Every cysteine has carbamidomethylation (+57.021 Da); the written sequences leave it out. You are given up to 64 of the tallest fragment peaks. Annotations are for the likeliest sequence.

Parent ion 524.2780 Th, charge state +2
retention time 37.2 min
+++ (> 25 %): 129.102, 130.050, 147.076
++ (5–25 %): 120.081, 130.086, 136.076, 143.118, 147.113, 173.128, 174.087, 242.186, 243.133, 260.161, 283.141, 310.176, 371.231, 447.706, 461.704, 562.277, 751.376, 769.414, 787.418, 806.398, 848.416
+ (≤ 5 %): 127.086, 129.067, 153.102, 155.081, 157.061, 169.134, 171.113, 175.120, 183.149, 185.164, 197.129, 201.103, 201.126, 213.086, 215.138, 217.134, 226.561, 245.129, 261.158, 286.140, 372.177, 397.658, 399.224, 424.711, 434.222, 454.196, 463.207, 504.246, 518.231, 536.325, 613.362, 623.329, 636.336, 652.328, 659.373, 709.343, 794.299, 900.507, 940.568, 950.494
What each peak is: 129.102 is y1-H2O; 147.113 is y1; 130.086 is y1-NH3; 120.081 is immonium F; 283.141 is b3; 950.494 is y9; 652.328 is y6; 201.126 is y2-NH3; 434.222 is y4; 155.081 is b2; 127.086 is a2
Candidate: PGQIAFSEAK [75%]; alternatively other [25%]
Measured neutral mass: 1046.541 Da

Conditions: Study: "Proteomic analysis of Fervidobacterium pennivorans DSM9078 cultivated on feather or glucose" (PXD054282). Taxon: Fervidobacterium pennivorans DSM 9078. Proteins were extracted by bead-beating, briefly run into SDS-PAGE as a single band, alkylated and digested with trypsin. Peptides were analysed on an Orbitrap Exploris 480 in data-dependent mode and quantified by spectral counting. Recorded for this sample: strain: DSM 9078; genome: CP003260. The digest was prepared with trypsin. What were the spectra measured on? Orbitrap Exploris 480.